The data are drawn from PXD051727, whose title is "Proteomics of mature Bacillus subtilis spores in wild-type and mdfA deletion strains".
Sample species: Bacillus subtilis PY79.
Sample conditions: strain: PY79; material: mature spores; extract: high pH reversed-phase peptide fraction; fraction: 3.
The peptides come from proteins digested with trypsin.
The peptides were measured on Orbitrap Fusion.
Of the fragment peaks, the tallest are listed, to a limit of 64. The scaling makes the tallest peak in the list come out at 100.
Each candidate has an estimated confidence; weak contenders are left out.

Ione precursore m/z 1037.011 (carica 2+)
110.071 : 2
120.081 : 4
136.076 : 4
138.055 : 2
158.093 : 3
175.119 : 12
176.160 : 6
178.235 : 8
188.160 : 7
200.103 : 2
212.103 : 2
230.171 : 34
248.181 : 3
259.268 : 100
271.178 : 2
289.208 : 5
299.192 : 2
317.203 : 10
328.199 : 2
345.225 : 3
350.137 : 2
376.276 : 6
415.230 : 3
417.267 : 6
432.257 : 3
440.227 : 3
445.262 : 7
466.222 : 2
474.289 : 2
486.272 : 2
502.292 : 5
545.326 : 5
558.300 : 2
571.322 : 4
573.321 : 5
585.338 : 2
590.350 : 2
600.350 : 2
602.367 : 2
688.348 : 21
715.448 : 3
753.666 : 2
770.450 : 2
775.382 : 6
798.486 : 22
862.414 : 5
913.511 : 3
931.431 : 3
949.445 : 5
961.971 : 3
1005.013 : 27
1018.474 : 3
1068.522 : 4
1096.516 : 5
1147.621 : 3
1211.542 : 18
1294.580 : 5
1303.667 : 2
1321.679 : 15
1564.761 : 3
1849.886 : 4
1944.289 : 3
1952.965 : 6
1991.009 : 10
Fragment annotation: 175.119 is y1, 345.225 is y3, 432.257 is y4, 602.367 is y6, 715.448 is y7, 317.203 is b1, 445.262 is b2, 573.321 is b4, 688.348 is b5, 775.382 is b6, 862.414 is b7, 949.445 is b8, 1096.516 is b9, 1211.542 is b10, 158.093 is y1-NH3, 271.178 is y2-NH3, 328.199 is y3-NH3, 415.230 is y4-NH3, 486.272 is y5-NH3, 585.338 is y6-NH3, 798.486 is y8-CH4SO, 913.511 is y9-CH4SO, 1147.621 is y11-CH4SO, 1321.679 is y13-CH4SO, 1564.761 is y16-CH4SO, 931.431 is b8-H2O, 1294.580 is b11-CH4SO, 289.208 is a1, 417.267 is a2, 474.289 is a3, 545.326 is a4, 1068.522 is a9, 1005.013 is precursor-CH4SO++, 350.137 is int SFD, 120.081 is imm. F, 230.171 is tag ion
Best hit: [+229.1629]-SQGADSSSFDM[+15.9949]IVASGLR
Probability correct: 0.99
Runners-up: none
Monoisotopic mass: 2072.0047 Da | Matched intensity: 57% | Bond coverage: 14 of 17 | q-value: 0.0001 | Protein: Uncharacterized peptidase YqhT (yqhT, P54518) | Protein positions: 173-190 | Species: Bacillus subtilis | Measured neutral mass: 2072.007 Da